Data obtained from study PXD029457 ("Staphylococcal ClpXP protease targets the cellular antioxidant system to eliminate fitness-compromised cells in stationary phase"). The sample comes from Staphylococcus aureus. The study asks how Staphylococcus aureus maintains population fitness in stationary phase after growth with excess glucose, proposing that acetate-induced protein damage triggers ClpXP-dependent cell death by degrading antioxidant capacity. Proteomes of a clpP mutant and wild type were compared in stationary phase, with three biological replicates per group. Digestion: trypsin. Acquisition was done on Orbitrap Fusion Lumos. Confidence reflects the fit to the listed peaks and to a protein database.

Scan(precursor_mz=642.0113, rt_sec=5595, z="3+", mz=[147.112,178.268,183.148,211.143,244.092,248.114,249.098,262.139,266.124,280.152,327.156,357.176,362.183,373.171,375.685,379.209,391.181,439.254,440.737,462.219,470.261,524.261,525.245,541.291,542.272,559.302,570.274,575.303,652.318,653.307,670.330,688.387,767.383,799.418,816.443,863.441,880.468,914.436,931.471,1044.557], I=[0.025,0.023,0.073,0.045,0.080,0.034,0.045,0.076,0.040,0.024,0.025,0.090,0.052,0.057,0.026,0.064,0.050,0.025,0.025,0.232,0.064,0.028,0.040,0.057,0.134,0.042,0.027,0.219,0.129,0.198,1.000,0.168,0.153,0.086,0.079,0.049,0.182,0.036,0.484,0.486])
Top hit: QHIYQPLIDQLLAEDK
Conf.: 0.99
Bonds covered: 14 of 15
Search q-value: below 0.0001
From protein: Glutamate--tRNA ligase (gltX, P67021)
Position in protein: 89-104
Measured neutral mass: 1923.012 Da
Labelled peaks: y1 (147.112) | y2 (262.139) | y3 (391.181) | y4 (462.219) | y5 (575.303) | y6 (688.387) | y7 (816.443) | y8 (931.471) | y9 (1044.557) | b2 (266.124) | b3 (379.209) | b4 (542.272) | b5 (670.330) | b6 (767.383) | b7 (880.468) | b7^2+ (440.737) | y3-H2O (373.171) | y7-NH3 (799.418) | b2-H2O (248.114) | b2-NH3 (249.098) | b3-NH3 (362.183) | b4-H2O (524.261) | b4-NH3 (525.245) | b5-H2O (652.318) | b5-NH3 (653.307) | b5-NH3^2+ (327.156) | b6-NH3^2+ (375.685) | b7-NH3 (863.441) | int PL-CO (183.148) | int PL (211.143) | int DQ (244.092) | int IDQ (357.176) | int PLID (439.254) | int LIDQ (470.261)